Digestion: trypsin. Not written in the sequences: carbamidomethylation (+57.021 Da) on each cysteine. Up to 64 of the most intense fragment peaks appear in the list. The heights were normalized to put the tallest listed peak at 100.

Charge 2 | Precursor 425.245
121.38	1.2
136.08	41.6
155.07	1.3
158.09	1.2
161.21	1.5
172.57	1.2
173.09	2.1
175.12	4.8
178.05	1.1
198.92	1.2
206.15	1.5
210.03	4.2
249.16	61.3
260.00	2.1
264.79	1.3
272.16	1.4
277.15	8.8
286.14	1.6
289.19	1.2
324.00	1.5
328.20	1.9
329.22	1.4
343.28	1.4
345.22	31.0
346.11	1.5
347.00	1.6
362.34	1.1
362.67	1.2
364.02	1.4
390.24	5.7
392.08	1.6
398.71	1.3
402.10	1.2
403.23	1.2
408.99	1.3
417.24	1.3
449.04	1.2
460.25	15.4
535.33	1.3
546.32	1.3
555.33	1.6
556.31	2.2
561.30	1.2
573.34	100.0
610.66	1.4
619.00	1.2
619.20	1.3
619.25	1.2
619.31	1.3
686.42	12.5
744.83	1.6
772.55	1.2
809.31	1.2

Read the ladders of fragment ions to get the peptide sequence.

The precursor at m/z 425.245 with charge 2+ has a neutral mass of 848.475 Da.

The y-ion series, read from the C-terminus, with a start of 19.018 (water plus a proton):
y1 175.12: +156.10 = R
y3 345.22: +170.10 = a gap that could be A + V, or G + L/I
y4 460.25: +115.03 = D
y5 573.34: +113.09 = L/I
y6 686.42: +113.08 = L/I
From the last y ion up to MH+: 163.06 = Y

Take a proton (1.007) as the start and read the b series from the N-terminus:
b2 277.15: +276.14 = a gap that could be L/I + Y
b3 390.24: +113.09 = L/I

Reading, N- to C-terminus: YLLD[gap 170.10]R (unresolved stretches are given as masses). L = Leu or Ile.

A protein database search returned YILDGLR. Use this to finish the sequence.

- GL: calculated 170.106, observed 170.10
Its calculated mass is 848.476 Da, and the precursor gives 848.475.

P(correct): 99%
Peak labels:
- Imm-Y, 136.08
- y1-NH3, 158.09
- y1, 175.12
- a2, 249.16
- b2, 277.15
- LDG internal, 286.14
- y3-NH3, 328.20
- y3, 345.22
- b3, 390.24
- y4, 460.25
- y5-H2O, 555.33
- y5-NH3, 556.31
- y5, 573.34
- y6, 686.42